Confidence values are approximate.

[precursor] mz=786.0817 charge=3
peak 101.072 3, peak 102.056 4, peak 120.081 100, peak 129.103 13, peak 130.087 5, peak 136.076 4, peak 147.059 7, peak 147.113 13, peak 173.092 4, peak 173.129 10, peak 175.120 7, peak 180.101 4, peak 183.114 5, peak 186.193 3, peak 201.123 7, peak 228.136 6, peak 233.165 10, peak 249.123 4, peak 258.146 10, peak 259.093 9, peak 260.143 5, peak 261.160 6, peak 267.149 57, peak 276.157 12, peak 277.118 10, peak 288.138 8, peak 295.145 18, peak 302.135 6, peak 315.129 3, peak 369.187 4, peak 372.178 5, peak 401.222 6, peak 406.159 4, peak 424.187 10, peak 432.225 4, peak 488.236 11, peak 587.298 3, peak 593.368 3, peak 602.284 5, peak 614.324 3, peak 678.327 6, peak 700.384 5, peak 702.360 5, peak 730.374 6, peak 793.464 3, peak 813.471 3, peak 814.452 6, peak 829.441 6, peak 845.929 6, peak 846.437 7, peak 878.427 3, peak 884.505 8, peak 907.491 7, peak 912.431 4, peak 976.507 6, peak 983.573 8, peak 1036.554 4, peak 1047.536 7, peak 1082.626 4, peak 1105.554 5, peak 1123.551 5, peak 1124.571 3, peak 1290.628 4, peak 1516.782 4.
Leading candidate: LNGFIFQNVSLSEN[Deamidated]GAASVFIK
Confidence: likely, 65%
Observed mass: 2355.223 Da
Assigned peaks: 101.072 Imm-Q, 102.056 Imm-E, 120.081 Imm-F, 129.103 y1-H2O, 130.087 y1-NH3, 147.113 y1, 228.136 b2, 258.146 internal-ASV, 267.149 b3-H2O, 315.129 internal-N[Deamidated]GAA, 432.225 b4, 593.368 y5, 907.491 y9, 1105.554 y11-H2O

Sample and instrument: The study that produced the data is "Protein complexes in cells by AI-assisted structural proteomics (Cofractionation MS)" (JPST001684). The sample material stems from Bacillus subtilis subsp. subtilis str. 168. Experimental condition: strain: 168. The sample was digested using trypsin. Spectra were acquired on Q Exactive.